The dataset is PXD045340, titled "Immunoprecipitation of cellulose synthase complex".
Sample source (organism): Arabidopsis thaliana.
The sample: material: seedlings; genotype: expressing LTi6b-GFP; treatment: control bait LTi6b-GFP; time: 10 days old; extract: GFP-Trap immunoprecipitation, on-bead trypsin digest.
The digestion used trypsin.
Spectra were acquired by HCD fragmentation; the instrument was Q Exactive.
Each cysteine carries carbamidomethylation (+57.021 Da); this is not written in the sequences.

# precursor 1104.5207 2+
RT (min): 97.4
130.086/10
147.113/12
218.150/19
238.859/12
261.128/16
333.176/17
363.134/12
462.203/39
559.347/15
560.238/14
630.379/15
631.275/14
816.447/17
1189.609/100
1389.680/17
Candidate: VSQM[Oxidation]IEDAEPFEGEALLDAK 90%
Mods: oxidation on M4
Calculated monoisotopic mass: 2207.0304 Da
Explained intensity: 96%
Cleavages seen: 9 of 19
Measured neutral mass: 2207.027 Da
Stretches of unproven order: V1-M4, I5-D7, A8-E9, P10-E12, G13-E14
Assigned peaks: 147.11 -> y1 +K | 218.15 -> y2 +A | 333.18 -> y3 +D | 559.35 -> y5 +LL | 630.38 -> y6 +A | 816.45 -> y8 +GE | 1189.61 -> y11 +PFE | 1389.68 -> y13 +AE | 462.20 -> b4 | 130.09 -> y1-NH3 | 261.13 -> int(M[Oxidation]I) | 363.13 -> int(SQM[Oxidation]) | 560.24 -> int(PFEGE) | 631.28 -> int(PFEGEA)